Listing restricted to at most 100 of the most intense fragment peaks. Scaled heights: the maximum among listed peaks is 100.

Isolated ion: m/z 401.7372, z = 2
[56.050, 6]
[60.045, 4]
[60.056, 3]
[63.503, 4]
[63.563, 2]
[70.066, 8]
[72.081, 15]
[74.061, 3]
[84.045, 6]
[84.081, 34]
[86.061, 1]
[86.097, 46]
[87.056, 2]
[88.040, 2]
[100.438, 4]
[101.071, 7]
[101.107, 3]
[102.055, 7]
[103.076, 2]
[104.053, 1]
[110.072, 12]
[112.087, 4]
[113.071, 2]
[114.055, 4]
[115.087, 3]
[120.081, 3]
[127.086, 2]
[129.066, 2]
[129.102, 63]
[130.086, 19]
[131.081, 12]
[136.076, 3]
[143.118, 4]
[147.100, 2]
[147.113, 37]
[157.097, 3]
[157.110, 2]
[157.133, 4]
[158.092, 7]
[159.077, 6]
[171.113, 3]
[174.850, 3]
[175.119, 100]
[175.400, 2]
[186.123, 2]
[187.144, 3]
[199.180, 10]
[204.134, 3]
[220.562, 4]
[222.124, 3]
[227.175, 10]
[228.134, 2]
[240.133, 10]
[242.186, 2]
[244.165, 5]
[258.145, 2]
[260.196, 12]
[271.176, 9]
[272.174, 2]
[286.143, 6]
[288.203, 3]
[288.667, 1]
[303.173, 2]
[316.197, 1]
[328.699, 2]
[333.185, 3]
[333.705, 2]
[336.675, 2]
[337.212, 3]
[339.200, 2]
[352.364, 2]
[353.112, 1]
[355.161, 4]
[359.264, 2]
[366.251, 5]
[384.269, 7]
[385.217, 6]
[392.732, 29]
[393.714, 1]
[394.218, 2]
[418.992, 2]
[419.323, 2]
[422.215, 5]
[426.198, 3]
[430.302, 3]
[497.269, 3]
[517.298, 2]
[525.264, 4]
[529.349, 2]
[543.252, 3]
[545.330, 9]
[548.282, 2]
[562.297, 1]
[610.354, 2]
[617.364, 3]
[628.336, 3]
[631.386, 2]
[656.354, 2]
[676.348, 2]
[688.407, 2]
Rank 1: EKDAVLK (0.98)
Modifications: none | Elemental formula: C35H63N9O12 | Error: +0.3 ppm | Matched intensity: 47% | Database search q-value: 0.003 | Neutral mass: 801.460 Da
Ion assignments: 129.102 y1-18, 86.097 immonium L/I, 147.113 y1, 84.081 immonium K-17, 392.732 precursor-18(2+), 130.086 y1-17, 72.081 immonium V, 260.196 y2, 240.133 b2-18, 545.330 y5, 102.055 a1, 84.045 immonium E-18, 525.264 b5-18, 355.161 b3-18, 426.198 b4-18, 101.107 immonium K, 430.302 y4, 337.212 y6(2+), 258.145 b2, 242.186 y2-18, 328.699 y6-17(2+), 359.264 y3, 88.040 immonium D, 656.354 b6

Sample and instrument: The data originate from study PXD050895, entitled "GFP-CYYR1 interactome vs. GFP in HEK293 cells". Sample: Homo sapiens. Sample details: strain: HEK293; material: cell lysate; extract: GFP-Trap affinity pull-down. Proteins were subjected to digestion with trypsin. Instrument: Q Exactive HF-X (fragmentation by HCD).